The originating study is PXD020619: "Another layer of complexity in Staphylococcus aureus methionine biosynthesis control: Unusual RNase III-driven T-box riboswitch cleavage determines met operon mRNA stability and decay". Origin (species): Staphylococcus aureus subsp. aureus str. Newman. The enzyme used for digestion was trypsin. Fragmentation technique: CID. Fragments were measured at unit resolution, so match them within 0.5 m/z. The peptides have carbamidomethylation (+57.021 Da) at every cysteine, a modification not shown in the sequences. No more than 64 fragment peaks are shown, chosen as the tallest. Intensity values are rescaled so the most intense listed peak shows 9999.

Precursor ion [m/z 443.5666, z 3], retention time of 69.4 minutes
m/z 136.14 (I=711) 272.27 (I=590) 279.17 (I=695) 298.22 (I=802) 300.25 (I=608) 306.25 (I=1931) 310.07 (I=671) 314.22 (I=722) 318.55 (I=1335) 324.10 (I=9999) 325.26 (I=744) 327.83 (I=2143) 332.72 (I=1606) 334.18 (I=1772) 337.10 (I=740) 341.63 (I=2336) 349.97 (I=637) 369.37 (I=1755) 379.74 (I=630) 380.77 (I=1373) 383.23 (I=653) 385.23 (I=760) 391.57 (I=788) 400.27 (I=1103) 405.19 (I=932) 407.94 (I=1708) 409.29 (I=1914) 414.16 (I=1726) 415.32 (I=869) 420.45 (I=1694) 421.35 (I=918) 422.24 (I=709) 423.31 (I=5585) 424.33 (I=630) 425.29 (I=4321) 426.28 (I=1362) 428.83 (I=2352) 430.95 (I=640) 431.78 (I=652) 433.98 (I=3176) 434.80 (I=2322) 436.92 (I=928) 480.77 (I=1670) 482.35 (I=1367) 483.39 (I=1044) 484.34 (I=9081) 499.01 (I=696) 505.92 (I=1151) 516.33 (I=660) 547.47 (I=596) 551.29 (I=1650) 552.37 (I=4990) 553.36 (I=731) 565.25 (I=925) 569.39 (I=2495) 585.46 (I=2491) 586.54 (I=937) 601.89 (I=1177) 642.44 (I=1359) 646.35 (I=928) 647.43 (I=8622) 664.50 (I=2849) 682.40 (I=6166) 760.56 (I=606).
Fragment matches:
immonium Y	136.14
y2	298.22
b7-H2O^2+	332.72
y3	369.37
y6^2+	380.77
b4	383.23
b8^2+	423.31
b9^2+	480.77
b5	482.35
y4	484.34
b10^2+	516.33
b6-H2O	551.29
b6	569.39
y5	647.43
b7	682.40
y6	760.56
Peptide matches:
- SHGTVSIYDALR[Label:13C(6)15N(4)] 50%
- SHGTVSIYDAIR[Label:13C(6)15N(4)] 50%
I/L variants: identical fragment masses.
Observed mass: 1327.678 Da